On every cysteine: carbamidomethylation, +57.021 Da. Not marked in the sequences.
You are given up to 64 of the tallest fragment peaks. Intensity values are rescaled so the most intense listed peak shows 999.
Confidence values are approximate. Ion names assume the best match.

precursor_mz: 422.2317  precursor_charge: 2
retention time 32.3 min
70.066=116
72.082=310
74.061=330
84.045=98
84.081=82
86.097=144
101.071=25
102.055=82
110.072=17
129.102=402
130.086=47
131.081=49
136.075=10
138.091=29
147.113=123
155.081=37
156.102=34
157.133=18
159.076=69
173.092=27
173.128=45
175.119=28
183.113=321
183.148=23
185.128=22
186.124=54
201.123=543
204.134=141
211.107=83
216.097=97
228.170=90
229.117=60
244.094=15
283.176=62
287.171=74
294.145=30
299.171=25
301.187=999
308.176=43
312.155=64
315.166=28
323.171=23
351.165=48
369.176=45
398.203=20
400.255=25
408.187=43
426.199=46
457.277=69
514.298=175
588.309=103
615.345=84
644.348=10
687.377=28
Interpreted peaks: 147.113 [y1], 204.134 [y2], 301.187 [y3], 400.255 [y4], 457.277 [y5], 514.298 [y6], 615.345 [y7], 308.176 [y7++], 229.117 [b2], 129.102 [y1-H2O], 130.086 [y1-NH3], 186.124 [y2-H2O], 283.176 [y3-H2O], 299.171 [y7-H2O++], 211.107 [b2-H2O], 312.155 [b3-H2O], 369.176 [b4-H2O], 426.199 [b5-H2O], 102.055 [a1], 201.123 [a2], 131.081 [int TG-CO], 155.081 [int PG], 159.076 [int TG], 216.097 [int TGG], 315.166 [int VTGG], 70.066 [P immonium], 72.082 [V immonium], 74.061 [T immonium], 84.045 [E-H2O immonium], 84.081 [K-NH3 immonium]
Putative peptide: EVTGGVPGK - confident
Mods: none
Theoretical neutral mass: 842.4498 Da
Error: -1.1 ppm
Backbone bonds with an ion: 7 of 8
Organism: Danio rerio
Measured neutral mass: 842.449 Da

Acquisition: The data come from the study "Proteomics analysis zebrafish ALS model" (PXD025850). Biological source: Danio rerio. The sample: material: whole larvae; time: 6 days post fertilization. The proteins underwent trypsin digestion. What were the spectra measured on? Q Exactive.